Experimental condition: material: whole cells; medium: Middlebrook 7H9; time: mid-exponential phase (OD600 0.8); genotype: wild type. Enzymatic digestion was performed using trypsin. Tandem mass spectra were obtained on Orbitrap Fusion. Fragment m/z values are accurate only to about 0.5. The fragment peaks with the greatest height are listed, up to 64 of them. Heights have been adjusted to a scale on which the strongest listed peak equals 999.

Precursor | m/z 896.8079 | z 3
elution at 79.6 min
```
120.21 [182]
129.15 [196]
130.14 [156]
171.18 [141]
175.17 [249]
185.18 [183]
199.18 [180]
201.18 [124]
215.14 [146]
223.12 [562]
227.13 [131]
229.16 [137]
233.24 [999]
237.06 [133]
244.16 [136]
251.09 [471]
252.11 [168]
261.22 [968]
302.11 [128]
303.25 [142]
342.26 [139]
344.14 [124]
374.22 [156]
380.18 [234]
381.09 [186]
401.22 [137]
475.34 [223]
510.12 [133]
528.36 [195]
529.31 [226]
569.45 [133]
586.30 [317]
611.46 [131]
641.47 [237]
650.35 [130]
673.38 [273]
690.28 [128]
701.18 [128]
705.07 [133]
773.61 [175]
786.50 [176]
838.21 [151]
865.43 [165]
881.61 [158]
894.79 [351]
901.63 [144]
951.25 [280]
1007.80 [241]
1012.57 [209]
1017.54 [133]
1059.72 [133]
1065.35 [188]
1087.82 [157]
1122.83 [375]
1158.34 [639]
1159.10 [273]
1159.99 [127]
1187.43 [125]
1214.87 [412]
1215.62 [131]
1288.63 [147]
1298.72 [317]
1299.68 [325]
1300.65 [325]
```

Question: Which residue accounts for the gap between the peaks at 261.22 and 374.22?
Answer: gap=113.00; residue=leucine or isoleucine (L/I); residue mass=113.08

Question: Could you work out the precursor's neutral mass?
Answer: 2687.402 Da. Working: subtract the proton mass 1.00728 from the m/z, then multiply by 3.

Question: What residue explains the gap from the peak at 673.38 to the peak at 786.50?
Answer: The step is 113.12; leucine or isoleucine (L/I) has residue mass 113.08 and matches it.

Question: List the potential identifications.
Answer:
1. LFIADDLLLQESEGKTELSPADRK (0.99)

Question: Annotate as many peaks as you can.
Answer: 120.21 (imm. F), 129.15 (y1-H2O), 223.12 (b4(2+)), 233.24 (a2), 261.22 (b2), 303.25 (y2), 374.22 (b3), 401.22 (y3-NH3), 586.30 (y5), 673.38 (y6), 786.50 (y7), 838.21 (y15(2+)), 894.79 (y16(2+)), 901.63 (b8), 951.25 (y17(2+)), 1007.80 (y18(2+)), 1065.35 (y19(2+)), 1122.83 (y20(2+)), 1158.34 (y21(2+)), 1214.87 (y22(2+)), 1288.63 (y23(2+))

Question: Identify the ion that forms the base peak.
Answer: You are looking at a2 at m/z 233.24, which corresponds to the first 2 residues (LF), charge 1+, minus CO.

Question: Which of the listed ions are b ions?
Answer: b2, b3, b4 and b8.

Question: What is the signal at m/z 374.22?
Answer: The ion at m/z 374.22 is b3, corresponding to the first 3 residues (LFI), charge 1+.